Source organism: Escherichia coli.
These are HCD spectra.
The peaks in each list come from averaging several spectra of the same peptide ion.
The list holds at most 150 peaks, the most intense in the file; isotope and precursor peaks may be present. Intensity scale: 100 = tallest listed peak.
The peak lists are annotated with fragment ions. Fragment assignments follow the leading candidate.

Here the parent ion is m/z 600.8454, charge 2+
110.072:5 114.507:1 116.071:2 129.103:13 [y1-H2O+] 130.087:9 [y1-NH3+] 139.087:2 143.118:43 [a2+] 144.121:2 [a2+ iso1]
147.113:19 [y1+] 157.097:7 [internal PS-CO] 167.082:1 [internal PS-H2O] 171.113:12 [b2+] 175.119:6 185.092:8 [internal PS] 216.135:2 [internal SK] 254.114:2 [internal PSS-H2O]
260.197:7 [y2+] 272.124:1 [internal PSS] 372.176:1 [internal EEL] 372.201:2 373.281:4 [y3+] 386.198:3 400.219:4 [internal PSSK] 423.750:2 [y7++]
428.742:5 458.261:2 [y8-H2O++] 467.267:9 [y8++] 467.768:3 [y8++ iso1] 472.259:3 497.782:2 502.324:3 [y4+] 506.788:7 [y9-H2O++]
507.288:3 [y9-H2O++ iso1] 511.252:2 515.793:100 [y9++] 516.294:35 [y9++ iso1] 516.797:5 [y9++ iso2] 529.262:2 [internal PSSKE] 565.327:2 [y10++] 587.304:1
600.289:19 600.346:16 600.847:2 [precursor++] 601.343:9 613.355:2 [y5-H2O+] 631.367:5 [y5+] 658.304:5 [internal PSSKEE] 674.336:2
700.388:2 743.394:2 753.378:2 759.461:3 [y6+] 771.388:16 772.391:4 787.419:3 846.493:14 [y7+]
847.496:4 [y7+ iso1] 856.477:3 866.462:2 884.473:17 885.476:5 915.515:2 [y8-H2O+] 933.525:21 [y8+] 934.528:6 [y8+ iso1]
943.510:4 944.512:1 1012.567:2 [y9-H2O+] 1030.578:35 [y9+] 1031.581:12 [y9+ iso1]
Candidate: AVPSSKEELIK
Match confidence: near certain
PTMs: none; Formula: C53H93N13O18; Theoretical neutral mass: 1199.6762 Da; Bonds covered: 10 of 10; Order not fixed by the main ion series: none